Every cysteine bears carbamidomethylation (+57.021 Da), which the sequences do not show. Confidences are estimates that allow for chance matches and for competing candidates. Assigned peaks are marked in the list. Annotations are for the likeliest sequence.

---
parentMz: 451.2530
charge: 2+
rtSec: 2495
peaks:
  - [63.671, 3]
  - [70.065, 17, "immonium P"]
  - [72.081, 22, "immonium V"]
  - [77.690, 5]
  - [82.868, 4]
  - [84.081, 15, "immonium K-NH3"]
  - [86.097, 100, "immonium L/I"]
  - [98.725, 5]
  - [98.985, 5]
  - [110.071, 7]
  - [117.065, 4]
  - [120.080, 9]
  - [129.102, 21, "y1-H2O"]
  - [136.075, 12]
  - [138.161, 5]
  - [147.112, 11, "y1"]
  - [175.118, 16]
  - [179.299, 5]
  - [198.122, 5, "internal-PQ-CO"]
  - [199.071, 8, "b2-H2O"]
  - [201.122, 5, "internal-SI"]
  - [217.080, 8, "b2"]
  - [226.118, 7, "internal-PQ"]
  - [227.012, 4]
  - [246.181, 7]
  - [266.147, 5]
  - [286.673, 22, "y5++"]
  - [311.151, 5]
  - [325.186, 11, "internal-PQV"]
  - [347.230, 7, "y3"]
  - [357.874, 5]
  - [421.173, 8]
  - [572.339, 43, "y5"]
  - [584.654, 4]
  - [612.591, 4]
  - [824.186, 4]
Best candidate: ESIPQVTK
Match probability: 0.95
Runners-up: -
Molecular formula: C39H68N10O14; Share of listed intensity explained: 71%; Bond coverage: 4 of 7; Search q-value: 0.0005; Residues whose order the peaks leave open: E1-S2, P4-Q5, V6-T7

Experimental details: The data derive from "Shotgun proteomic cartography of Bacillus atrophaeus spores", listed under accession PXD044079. The sample originates from Bacillus atrophaeus ATCC 9372. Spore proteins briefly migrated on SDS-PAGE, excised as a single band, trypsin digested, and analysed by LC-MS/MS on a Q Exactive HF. Recorded for this sample: strain: ATCC 9372; material: spores; extract: SDS-PAGE single band, trypsin digest. The proteins had been digested by trypsin. Instrument: Q Exactive HF.